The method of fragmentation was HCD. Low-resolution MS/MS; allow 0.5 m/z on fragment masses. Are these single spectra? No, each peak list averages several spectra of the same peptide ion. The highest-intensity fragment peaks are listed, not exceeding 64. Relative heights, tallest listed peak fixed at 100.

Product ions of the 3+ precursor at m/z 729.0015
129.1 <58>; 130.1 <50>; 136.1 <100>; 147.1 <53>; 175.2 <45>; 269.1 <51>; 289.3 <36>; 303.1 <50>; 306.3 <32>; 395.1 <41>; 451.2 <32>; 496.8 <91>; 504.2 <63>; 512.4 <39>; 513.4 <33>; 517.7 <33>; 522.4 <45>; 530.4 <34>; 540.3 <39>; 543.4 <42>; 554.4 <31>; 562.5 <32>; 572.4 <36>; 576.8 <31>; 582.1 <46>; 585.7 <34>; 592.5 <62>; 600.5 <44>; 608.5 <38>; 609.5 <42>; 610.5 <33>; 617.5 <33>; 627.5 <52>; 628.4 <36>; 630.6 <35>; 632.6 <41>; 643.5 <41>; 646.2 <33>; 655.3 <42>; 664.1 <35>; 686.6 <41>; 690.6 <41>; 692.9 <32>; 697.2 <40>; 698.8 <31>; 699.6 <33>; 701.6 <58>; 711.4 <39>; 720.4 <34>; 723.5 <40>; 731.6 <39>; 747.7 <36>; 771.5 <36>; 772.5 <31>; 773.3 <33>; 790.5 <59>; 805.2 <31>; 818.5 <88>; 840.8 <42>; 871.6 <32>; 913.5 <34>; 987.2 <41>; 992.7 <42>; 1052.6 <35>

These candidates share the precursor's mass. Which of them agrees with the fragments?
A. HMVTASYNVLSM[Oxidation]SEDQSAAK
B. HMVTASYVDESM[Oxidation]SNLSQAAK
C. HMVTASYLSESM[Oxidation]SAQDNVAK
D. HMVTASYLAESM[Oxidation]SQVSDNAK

Option B: HMVTASYVDESM[Oxidation]SNLSQAAK. b and y ions matched: 8 for A, 13 for B, 7 for C and 6 for D.

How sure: 0.99
Labelled peaks: 147.1 y1; 289.3 y3; 504.2 y5; 617.5 y6; 818.5 y8; 1052.6 y10; 698.8 y13²⁺; 269.1 b2; 540.3 b5; 129.1 y1-H2O; 136.1 Imm-Y